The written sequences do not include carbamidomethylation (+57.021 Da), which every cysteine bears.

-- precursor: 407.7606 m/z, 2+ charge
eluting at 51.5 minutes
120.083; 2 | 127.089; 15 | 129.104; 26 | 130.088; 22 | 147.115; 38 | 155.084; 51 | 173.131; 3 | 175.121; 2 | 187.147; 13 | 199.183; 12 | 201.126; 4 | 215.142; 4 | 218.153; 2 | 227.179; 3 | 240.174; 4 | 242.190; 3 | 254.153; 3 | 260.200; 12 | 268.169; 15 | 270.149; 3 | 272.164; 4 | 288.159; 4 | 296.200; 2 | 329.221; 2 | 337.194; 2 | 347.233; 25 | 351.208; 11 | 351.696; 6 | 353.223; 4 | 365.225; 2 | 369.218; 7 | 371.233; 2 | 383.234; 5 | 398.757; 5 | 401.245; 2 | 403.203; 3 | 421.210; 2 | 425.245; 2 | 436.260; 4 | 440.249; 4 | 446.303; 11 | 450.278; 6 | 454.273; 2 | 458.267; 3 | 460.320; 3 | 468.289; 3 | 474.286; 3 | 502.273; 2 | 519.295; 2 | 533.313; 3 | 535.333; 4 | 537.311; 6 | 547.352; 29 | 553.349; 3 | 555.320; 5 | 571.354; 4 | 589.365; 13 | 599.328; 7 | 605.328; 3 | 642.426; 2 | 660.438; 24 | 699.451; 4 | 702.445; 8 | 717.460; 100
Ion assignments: 147.115 y1+ +K | 260.200 y2+ +L | 347.233 y3+ +S | 446.303 y4+ +V | 547.352 y5+ +T | 660.438 y6+ +L | 717.460 y7+ +G | 155.084 b2+ +PG | 268.169 b3+ +L | 369.218 b4+ +T | 468.289 b5+ +V | 555.320 b6+ +S | 129.104 y1-H2O+ | 130.088 y1-NH3+ | 242.190 y2-H2O+ | 329.221 y3-H2O+ | 215.142 y4-NH3++ | 642.426 y6-H2O+ | 699.451 y7-H2O+ | 351.208 b4-H2O+ | 450.278 b5-H2O+ | 537.311 b6-H2O+ | 127.089 a2+ | 240.174 a3+ | 398.757 precursor-H2O++ | 173.131 internal TV-CO | 201.126 internal TV | 254.153 internal GLT-H2O | 270.149 internal TVS-H2O | 272.164 internal GLT | 288.159 internal TVS | 371.233 internal GLTV | 401.245 internal LTVS
Proposed sequence: PGLTVSLK
Confidence: secure, 99%
Elemental formula: C37H67N9O11
Monoisotopic mass: 813.4960 Da
Error: +13.1 ppm
Explained intensity: 78%
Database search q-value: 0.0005
From protein: Peptide ABC transporter substrate-binding protein (oppA, A0A1D2KMJ9)
Residues: 422-429
Measured neutral mass: 813.507 Da
Termini: one end was not made by the enzyme
Residues whose order the peaks leave open: none

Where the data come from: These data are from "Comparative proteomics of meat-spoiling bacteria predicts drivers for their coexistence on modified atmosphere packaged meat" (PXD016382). Experimental condition: material: bacterial cells; medium: meat simulation medium; time: exponential growth phase. Protease: trypsin. Fragmentation was carried out by HCD, with Q Exactive HF-X as the instrument.